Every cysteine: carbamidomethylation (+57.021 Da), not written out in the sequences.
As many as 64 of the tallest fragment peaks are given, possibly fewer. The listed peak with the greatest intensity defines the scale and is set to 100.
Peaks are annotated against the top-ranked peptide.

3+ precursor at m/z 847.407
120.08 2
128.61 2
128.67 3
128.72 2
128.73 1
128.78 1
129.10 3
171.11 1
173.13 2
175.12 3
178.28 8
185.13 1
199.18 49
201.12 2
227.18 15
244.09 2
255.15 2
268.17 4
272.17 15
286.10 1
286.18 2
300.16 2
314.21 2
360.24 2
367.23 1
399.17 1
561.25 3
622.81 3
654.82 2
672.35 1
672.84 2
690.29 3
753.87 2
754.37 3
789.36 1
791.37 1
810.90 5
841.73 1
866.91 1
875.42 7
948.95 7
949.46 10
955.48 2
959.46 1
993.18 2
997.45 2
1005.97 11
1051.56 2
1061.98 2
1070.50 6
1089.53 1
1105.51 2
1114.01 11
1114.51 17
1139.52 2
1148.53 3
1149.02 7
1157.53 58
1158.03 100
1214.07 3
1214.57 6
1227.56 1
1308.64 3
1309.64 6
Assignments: 175.12 y1 +R, 272.17 y2 +P, 561.25 y4 +CE, 690.29 y5 +E, 789.36 y6 +V, 959.46 y8 +LG, 622.81 y10++ +RE, 672.35 y11++ +V, 753.87 y12++ +Y, 810.90 y13++ +N, 875.42 y14++ +E, 948.95 y15++ +F, 1005.97 y16++ +N, 1114.01 y18++ +SE, 1157.53 y19++ +S, 1214.07 y20++ +I, 227.18 b2 +LI, 314.21 b3 +S, 791.37 b13++, 1070.50 b18++, 255.15 y2-NH3, 866.91 y14-NH3++, 997.45 y16-NH3++, 1105.51 y18-NH3++, 1148.53 y19-H2O++, 1149.02 y19-NH3++, 1061.98 b18-NH3++, 199.18 a2, 841.73 parent-NH3+++, 171.11 internal-LG, 173.13 internal-IS-CO, 201.12 internal-IS, 244.09 internal-EN, 300.16 internal-ELG, 120.08 imm. F, 754.37 y12++ iso1, 949.46 y15++ iso1, 1114.51 y18++ iso1, 1158.03 y19++ iso1, 1214.57 y20++ iso1
Suggested sequence: LISSENFENYVRELGVECEPR (99%)
Modified residues: only the fixed ones | Molecular formula: C109H170N30O38S | Calculated monoisotopic mass: 2539.2013 Da | Bonds covered: 17 of 20 | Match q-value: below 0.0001 | Neutral mass: 2539.199 Da | Residues the ladder does not order: S4-E5, R12-E13, L14-G15

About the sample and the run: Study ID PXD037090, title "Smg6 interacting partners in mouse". The sample derives from Mus musculus. Conditions of this sample: material: chromatoid body from testis; genotype: control (Smg6 floxed, Ngn3-Cre negative); extract: DDX4 immunoprecipitation (chromatoid body isolation). The proteins were cleaved with trypsin. The fragmentation method was HCD, and the measurements were made on LTQ Orbitrap Elite.